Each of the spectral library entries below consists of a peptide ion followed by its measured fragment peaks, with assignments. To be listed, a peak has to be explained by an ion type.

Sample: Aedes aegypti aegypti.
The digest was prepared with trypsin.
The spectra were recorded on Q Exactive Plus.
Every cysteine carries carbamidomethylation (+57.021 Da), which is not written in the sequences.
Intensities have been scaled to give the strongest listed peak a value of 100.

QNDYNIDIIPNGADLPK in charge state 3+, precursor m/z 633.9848
[129.102 8] = y1-H2O | [136.076 32] = imm(Y) | [147.113 10] = y1 | [201.124 5] = internal-ID-CO | [212.103 9] = internal-PN | [226.155 4] = y2-H2O |
[229.118 7] = internal-ID | [244.165 22] = y2 | [340.162 5] = internal-PNGA | [341.108 7] = b3-NH3 | [343.159 4] = internal-NID | [357.249 10] = y3 |
[358.134 9] = b3 | [397.706 6] = y8-NH3++ | [406.219 36] = y8++ | [455.188 23] = internal-PNGAD | [472.275 4] = y4 | [504.171 6] = b4-NH3 |
[506.223 5] = internal-DYNI | [521.198 6] = b4 | [568.272 21] = internal-PNGADL | [600.334 12] = y6 | [617.230 6] = b5-H2O | [618.215 10] = b5-NH3 |
[714.378 15] = y7 | [731.299 15] = b6-NH3 | [748.322 6] = b6 | [794.405 5] = y8-NH3 | [811.429 100] = y8 | [845.340 16] = b7-H2O |
[846.331 11] = b7-NH3 | [863.351 33] = b7 | [924.519 6] = y9 | [959.413 9] = b8-NH3 | [976.433 10] = b8
Certainty: high, 99%

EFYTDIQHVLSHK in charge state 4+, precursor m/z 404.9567
[101.071 3] = imm(Q) | [102.055 3] = a1 | [110.071 22] = imm(H) | [120.081 36] = imm(F) | [129.102 13] = y1-H2O | [130.086 6] = y1-NH3 |
[136.076 100] = imm(Y) | [147.113 9] = y1 | [189.087 3] = internal-TD-CO | [201.123 11] = internal-LS | [217.082 4] = internal-TD | [225.098 5] = internal-SH |
[229.118 2] = internal-DI | [237.121 6] = internal-YT-CO | [242.151 3] = internal-IQ | [247.108 3] = internal-YT-H2O | [249.123 12] = a2 | [259.107 4] = b2-H2O |
[265.117 3] = internal-YT | [266.161 4] = y2-H2O | [277.117 5] = b2 | [284.172 6] = y2 | [351.707 3] = y6-H2O++ | [360.710 4] = y6++ |
[371.202 8] = y3 | [415.735 9] = y7-H2O++ | [416.229 11] = y7-NH3++ | [424.742 3] = y7++ | [437.251 2] = internal-HVLS | [481.281 8] = y8++ |
[484.288 9] = y4 | [529.791 4] = y9-H2O++ | [530.285 3] = y9-NH3++ | [538.795 10] = y9++ | [565.345 2] = y5-H2O | [580.317 3] = y10-H2O++ |
[583.355 9] = y5 | [589.318 5] = y10++ | [589.822 6] = y10++ isotope | [720.413 11] = y6 | [848.474 2] = y7
Certainty: high, 99%